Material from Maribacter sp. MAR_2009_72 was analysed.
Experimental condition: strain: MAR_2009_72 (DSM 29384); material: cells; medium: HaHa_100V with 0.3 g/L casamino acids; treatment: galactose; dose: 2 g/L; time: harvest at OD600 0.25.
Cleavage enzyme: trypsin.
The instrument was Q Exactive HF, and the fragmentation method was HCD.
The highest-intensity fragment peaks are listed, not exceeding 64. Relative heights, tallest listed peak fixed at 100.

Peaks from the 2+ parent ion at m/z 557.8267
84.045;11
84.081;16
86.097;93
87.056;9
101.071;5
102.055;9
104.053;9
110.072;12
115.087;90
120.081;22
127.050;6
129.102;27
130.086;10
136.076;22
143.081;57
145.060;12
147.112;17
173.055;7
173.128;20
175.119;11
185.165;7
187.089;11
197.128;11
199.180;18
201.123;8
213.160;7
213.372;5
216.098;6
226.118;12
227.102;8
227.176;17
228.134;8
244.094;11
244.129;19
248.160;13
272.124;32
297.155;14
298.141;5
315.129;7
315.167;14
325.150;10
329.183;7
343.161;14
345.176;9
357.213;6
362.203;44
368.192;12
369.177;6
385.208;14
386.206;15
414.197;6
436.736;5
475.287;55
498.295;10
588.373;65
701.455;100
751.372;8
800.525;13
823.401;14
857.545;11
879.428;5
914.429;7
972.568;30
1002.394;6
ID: AAN[Deamidated]GVIIINTK - 99%
Modified residues: deamidation on N3; Chemical formula: C49H87N13O16; Monoisotopic mass: 1113.6394 Da; Precursor mass error: -0.5 ppm; Intensity explained: 72%; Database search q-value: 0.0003
Fragment ions:
K-NH3 immonium: 84.08
L/I immonium: 86.10
N immonium: 87.06
a2: 115.09
y1-H2O: 129.10
y1-NH3: 130.09
b2: 143.08
internal N[Deamidated]G-CO: 145.06
y1: 147.11
internal N[Deamidated]G: 173.06
internal VI-CO: 185.17
internal II-CO: 199.18
internal VI: 213.16
internal NT: 216.10
internal II: 227.18
internal IN: 228.13
internal AN[Deamidated]G: 244.09
y2: 248.16
internal N[Deamidated]GV: 272.12
b4: 315.13
internal INT: 329.18
internal AN[Deamidated]GV: 343.16
y3-NH3: 345.18
y3: 362.20
internal N[Deamidated]GVI: 385.21
a5: 386.21
b5: 414.20
y4: 475.29
y5: 588.37
y6: 701.46
y7: 800.53
y8: 857.55
y9: 972.57